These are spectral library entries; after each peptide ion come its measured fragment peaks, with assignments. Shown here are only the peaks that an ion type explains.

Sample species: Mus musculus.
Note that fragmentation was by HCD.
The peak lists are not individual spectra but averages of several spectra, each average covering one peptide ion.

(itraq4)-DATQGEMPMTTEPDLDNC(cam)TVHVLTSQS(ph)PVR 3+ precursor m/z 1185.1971
Masse 175.118 Int. 14 (y1)
Masse 371.240 Int. 45 (y3)
Masse 432.223 Int. 14 (b3)
Masse 560.284 Int. 26 (b4)
Masse 617.304 Int. 17 (b5)
Masse 746.342 Int. 88 (b6)
Masse 854.371 Int. 17 (y7)
Masse 869.482 Int. 20 (y8-H3PO4)
Masse 877.386 Int. 100 (b7)
Masse 953.443 Int. 10 (y16++)
Masse 967.453 Int. 22 (y8)
Masse 1010.497 Int. 16 (y18-H3PO4++)
Masse 1011.004 Int. 29 (y18-H3PO4++ isotope)
Masse 1066.532 Int. 15 (y9)
Masse 1105.451 Int. 13 (b9)
Masse 1105.628 Int. 14 (y10-H3PO4)
Masse 1152.538 Int. 30 (parent-H3PO4+++)
Masse 1152.874 Int. 99 (parent-H3PO4+++ isotope)
Masse 1203.571 Int. 14 (y10)
Masse 1204.583 Int. 14 (y10 isotope)
Masse 1290.088 Int. 19 (y23-H3PO4++)
Masse 1290.615 Int. 33 (y22++)
Masse 1339.117 Int. 12 (y23++)
Masse 1436.646 Int. 22 (b12)
Masse 1973.866 Int. 9 (b17-NH3)
Chance of being right: 85%
Next best: (itraq4)-DATQGEMPMTTEPDLDNC(cam)TVHVLTS(ph)QSPVR (15%)

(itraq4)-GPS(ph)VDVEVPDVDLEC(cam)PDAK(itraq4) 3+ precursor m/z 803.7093
Masse 102.055 Int. 6 (E immonium)
Masse 133.043 Int. 8 (C(cam) immonium)
Masse 145.107 Int. 11 (tag ion)
Masse 185.092 Int. 15 (internal PD-CO)
Masse 201.123 Int. 12 (internal VE-CO)
Masse 213.087 Int. 52 (internal PD)
Masse 229.117 Int. 11 (internal VE)
Masse 287.669 Int. 10 (y4++)
Masse 291.214 Int. 55 (y1)
Masse 312.154 Int. 25 (internal VPD)
Masse 362.251 Int. 100 (y2)
Masse 367.683 Int. 7 (y5++)
Masse 368.206 Int. 11 (b3-H3PO4)
Masse 427.181 Int. 74 (internal PDVD)
Masse 467.272 Int. 31 (b4-H3PO4)
Masse 477.278 Int. 15 (y3)
Masse 540.266 Int. 9 (internal PDVDL)
Masse 574.331 Int. 84 (y4)
Masse 582.298 Int. 28 (b5-H3PO4)
Masse 669.308 Int. 8 (internal PDVDLE)
Masse 680.272 Int. 11 (b5)
Masse 681.372 Int. 16 (b6-H3PO4)
Masse 734.361 Int. 41 (y5)
Masse 779.344 Int. 14 (b6)
Masse 810.409 Int. 55 (b7-H3PO4)
Masse 845.392 Int. 9 (y6-H2O)
Masse 863.401 Int. 22 (y6)
Masse 864.394 Int. 8 (y6 isotope)
Masse 908.386 Int. 40 (b7)
Masse 976.493 Int. 13 (y7)
Masse 979.461 Int. 5 (a8)
Masse 1007.455 Int. 43 (b8)
Chance of being right: 99%